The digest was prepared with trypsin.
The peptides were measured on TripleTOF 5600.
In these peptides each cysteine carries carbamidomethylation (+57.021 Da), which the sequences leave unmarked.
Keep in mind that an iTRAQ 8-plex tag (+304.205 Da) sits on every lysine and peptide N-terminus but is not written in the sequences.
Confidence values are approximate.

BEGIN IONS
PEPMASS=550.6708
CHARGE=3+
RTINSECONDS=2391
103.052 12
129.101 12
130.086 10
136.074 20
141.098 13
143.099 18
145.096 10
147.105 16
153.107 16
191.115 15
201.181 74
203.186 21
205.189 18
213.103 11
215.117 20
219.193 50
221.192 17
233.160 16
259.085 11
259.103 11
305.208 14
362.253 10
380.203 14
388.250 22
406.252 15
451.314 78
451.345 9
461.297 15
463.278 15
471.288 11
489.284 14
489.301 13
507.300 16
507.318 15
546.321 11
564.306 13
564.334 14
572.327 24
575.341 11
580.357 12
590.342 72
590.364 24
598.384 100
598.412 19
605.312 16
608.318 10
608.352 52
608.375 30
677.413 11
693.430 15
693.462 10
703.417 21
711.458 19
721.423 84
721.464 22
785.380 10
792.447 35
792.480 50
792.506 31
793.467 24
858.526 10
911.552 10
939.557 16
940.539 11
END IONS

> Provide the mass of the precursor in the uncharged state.
1648.991 Da; that is (m/z − 1.00728) times 3.

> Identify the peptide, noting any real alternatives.
TTTLAFIFK 99%

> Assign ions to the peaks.
cleaved tag	305.208
b1	406.252
y1	451.314
b2-H2O	489.301
b2	507.300
a3	580.357
b3-H2O	590.342
y2	598.384
b3	608.352
b4-H2O	703.417
y3	711.458
b4	721.423
b5	792.480
y4	858.526
b6	939.557

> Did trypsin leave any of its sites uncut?
None were missed.

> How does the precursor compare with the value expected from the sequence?
By calculation the m/z is 550.6744, which means an error of -6.5 ppm.

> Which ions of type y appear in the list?
y1, y2, y3 and y4.

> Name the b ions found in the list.
b1, b2, b3, b4, b5 and b6.